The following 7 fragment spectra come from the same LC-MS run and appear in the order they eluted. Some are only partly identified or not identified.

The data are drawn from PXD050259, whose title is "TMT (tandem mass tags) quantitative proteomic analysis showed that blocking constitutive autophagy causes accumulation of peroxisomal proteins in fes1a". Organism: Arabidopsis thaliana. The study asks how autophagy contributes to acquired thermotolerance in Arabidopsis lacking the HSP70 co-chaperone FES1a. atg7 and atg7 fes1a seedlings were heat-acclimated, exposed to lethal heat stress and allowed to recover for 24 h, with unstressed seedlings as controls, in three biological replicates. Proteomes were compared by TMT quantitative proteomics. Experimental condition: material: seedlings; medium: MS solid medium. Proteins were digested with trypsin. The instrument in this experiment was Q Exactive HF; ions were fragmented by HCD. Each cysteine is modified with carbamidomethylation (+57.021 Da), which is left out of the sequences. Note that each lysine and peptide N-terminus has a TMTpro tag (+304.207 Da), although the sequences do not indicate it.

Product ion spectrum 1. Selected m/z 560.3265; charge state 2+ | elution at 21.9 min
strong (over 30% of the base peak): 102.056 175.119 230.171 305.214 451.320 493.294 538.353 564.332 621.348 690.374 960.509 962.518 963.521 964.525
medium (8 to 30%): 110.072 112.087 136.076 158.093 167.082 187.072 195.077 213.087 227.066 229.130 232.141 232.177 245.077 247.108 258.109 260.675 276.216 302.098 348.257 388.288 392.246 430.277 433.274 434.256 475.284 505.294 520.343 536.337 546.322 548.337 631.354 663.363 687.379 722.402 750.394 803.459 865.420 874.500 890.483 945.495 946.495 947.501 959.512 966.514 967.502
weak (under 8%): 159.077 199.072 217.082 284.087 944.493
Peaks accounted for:
175.119,y1+ +R
430.277,y4+ +LAA
687.379,y6+ +QE
433.274,b1+ +Q
690.374,b3+ +QE
803.459,b4+ +L
874.500,b5+ +A
158.093,y1-NH3+
229.130,y2-NH3+
102.056,Imm-E
112.087,Imm-R-NH3
305.214,tag ion
Plausible peptides:
  QQELAAR (prob. 55%)
  another sequence or form (prob. 45%)

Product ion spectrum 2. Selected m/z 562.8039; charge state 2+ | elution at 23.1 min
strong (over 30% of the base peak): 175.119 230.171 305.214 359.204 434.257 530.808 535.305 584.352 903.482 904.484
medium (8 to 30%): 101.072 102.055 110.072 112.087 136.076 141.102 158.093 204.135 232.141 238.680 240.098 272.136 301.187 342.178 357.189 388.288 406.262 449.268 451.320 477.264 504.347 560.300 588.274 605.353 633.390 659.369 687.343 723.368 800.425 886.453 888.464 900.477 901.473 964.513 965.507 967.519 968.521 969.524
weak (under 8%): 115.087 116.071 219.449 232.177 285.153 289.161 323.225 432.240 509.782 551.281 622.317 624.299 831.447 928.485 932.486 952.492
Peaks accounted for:
175.119,y1+ +R
289.161,y2+ +N
477.264,b2+ +GD
624.299,b3+ +M(ox)
723.368,b4+ +V
158.093,y1-NH3+
272.136,y2-NH3+
584.352,y5-CH4SO+
560.300,b3-CH4SO+
659.369,b4-CH4SO+
932.486,b6-H2O+
449.268,a2+
530.808,p-CH4SO++
112.087,Imm-R-NH3
305.214,tag ion
Plausible peptides:
  GDM(ox)VINR (prob. 80%)
  another sequence or form (prob. 20%)

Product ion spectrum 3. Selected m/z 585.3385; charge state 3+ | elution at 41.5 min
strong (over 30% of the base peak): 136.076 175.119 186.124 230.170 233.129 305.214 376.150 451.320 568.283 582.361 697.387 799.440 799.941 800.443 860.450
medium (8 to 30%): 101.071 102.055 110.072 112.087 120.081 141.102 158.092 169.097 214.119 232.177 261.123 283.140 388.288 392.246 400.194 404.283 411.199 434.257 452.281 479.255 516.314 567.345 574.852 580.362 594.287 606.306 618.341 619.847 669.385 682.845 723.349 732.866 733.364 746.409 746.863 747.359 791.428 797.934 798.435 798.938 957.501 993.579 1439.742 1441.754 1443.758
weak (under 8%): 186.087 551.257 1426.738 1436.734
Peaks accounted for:
175.119,y1+ +R
516.314,y4+ +VIE
574.852,y7++ +AKE
606.306,b3+ +GED
619.847,b6++ +AKE
669.385,b7++ +V
158.092,y1-NH3+
102.055,Imm-E
112.087,Imm-R-NH3
305.214,tag ion
Plausible peptides:
  GEDAKEVIER (prob. 45%)
  another sequence or form (prob. 55%)

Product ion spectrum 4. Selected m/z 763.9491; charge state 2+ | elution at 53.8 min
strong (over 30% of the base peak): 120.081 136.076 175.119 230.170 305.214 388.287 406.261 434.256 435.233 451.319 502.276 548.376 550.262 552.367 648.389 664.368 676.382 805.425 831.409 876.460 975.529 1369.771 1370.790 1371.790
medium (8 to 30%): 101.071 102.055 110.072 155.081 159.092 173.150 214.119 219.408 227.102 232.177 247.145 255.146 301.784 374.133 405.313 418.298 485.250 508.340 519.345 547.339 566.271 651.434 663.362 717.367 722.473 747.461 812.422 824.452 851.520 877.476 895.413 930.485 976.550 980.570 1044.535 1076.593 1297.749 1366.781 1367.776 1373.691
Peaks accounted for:
451.319,y1+ +K
552.367,y2+ +T
651.434,y3+ +V
722.473,y4+ +A
851.520,y5+ +E
434.256,b1+ +E
547.339,b2+ +L
676.382,b3+ +E
805.425,b4+ +E
876.460,b5+ +A
975.529,b6+ +V
406.261,a1+
519.345,a2+
648.389,a3+
102.055,Imm-E
305.214,tag ion
Plausible peptides:
  ELEEAVTK (prob. 98%)
Molecular formula: C55[13C]14H117N11[15N]4O22 | Backbone bonds with an ion: 7 of 7

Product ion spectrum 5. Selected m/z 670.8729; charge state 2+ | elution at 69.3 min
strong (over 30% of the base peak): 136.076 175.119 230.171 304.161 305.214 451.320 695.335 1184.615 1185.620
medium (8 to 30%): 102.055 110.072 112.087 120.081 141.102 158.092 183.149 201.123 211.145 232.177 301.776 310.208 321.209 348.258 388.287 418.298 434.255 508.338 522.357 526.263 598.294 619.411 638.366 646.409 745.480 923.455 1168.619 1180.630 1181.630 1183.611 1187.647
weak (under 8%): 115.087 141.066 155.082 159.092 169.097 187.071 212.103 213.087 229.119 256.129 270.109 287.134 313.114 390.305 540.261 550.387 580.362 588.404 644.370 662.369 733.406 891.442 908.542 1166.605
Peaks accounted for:
175.119,y1+ +R
304.161,y2+ +E
695.335,y5+ +VYE
923.455,y7+ +LD
418.298,b1+ +I
646.409,b3+ +LD
745.480,b4+ +V
908.542,b5+ +Y
158.092,y1-NH3+
287.134,y2-NH3+
390.305,a1+
102.055,Imm-E
112.087,Imm-R-NH3
136.076,Imm-Y
305.214,tag ion
Plausible peptides:
  ILDVYEER (prob. 85%)
  another sequence or form (prob. 15%)
Molecular formula: C54[13C]7H98N12[15N]2O19 | Backbone bonds with an ion: 6 of 7

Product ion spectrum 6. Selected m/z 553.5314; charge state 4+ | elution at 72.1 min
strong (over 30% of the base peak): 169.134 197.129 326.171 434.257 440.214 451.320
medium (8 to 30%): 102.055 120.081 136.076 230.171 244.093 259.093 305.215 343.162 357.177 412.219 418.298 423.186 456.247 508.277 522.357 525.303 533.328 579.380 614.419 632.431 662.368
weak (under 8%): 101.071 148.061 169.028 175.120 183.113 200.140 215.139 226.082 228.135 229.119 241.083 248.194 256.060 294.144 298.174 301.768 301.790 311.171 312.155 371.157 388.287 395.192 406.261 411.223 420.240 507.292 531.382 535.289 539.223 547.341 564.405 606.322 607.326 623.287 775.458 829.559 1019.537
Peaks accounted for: no ion series assigned
Plausible peptides: no reliable match

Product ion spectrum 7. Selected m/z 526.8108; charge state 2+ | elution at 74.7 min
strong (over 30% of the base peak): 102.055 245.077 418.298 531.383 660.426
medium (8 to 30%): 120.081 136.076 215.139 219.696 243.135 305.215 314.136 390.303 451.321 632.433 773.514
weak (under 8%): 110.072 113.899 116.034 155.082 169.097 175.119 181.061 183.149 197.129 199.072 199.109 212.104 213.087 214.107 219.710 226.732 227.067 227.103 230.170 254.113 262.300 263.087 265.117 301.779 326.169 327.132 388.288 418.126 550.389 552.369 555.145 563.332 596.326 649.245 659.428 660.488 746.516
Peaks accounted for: no ion series assigned
Plausible peptides: no peptide assigned